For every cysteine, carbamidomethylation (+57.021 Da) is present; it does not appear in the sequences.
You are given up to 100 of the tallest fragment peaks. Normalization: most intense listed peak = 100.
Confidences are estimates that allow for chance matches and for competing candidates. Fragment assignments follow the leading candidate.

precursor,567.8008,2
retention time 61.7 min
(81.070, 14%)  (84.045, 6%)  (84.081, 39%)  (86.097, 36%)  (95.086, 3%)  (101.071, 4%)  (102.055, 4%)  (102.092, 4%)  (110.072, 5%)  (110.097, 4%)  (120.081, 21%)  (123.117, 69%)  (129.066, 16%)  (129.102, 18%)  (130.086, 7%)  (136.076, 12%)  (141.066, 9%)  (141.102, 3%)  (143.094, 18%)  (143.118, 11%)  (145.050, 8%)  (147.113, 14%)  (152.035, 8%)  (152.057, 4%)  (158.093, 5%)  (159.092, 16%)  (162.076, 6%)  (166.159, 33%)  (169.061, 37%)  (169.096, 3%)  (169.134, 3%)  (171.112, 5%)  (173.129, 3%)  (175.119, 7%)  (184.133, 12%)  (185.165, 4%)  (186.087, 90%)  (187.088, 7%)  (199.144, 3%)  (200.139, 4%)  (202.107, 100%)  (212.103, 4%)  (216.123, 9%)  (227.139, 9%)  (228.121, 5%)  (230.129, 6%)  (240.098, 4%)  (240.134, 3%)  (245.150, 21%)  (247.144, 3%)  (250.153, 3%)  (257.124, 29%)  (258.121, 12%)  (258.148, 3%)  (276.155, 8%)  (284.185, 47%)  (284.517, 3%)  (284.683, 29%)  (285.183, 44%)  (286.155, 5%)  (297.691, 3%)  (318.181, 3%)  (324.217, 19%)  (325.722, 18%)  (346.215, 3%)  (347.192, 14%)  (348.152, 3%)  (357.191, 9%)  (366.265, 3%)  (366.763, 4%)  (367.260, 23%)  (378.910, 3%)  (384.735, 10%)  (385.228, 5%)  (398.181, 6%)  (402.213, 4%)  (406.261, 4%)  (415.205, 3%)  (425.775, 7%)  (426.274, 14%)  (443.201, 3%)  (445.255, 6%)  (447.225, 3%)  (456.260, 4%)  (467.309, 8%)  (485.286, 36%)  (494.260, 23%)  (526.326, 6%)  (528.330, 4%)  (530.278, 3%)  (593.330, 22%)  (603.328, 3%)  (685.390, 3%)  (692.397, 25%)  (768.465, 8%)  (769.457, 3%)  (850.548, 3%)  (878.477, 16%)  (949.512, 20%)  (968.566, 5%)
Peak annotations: 147.113: y1 +K, 276.155: y2 +E, 347.192: y3 +A, 494.260: y4 +F, 593.330: y5 +V, 692.397: y6 +V, 878.477: y7 +W, 949.512: y8 +A, 186.087: b2 +GQ, 257.124: b3 +A, 443.201: b4 +W, 129.102: y1-18, 130.086: y1-17, 258.148: y2-18, 169.061: b2-17, 240.098: b3-17, 158.093: a2, 318.181: internal-VFA, 348.152: internal-FAE, 357.191: internal-AWV, 447.225: internal-VFAE, 456.260: internal-AWVV, 84.045: Imm-E-18, 84.081: Imm-K-17, 101.071: Imm-Q, 102.055: Imm-E, 120.081: Imm-F, 159.092: Imm-W, 187.088: b2 isotope
Peptide: GQAWVVFAEK
Estimated probability: 99%
Mods: none
Elemental formula: C54H79N13O14
Theoretical neutral mass: 1133.5869 Da
Error: +0.1 ppm
Explained intensity: 36%
Cleavages seen: 8 of 9
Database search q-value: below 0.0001
Protein: RNA binding / nucleic acid binding (Esi_0180_0039, D7FNU9)
Location: 52-61
Protein's organism: Ectocarpus siliculosus

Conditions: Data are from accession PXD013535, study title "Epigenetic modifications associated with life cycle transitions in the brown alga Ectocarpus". The sample analysed here came from Ectocarpus siliculosus. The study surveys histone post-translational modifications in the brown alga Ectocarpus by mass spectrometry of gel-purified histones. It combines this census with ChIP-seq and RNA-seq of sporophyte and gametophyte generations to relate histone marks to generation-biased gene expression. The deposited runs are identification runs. Conditions of this sample: strain: Ec32; material: histones from isolated nuclei; extract: acid-extracted histones, SDS-PAGE gel band, protease digest. Protease for the digest: trypsin. The instrument was Q Exactive HF-X, and the fragmentation method was HCD.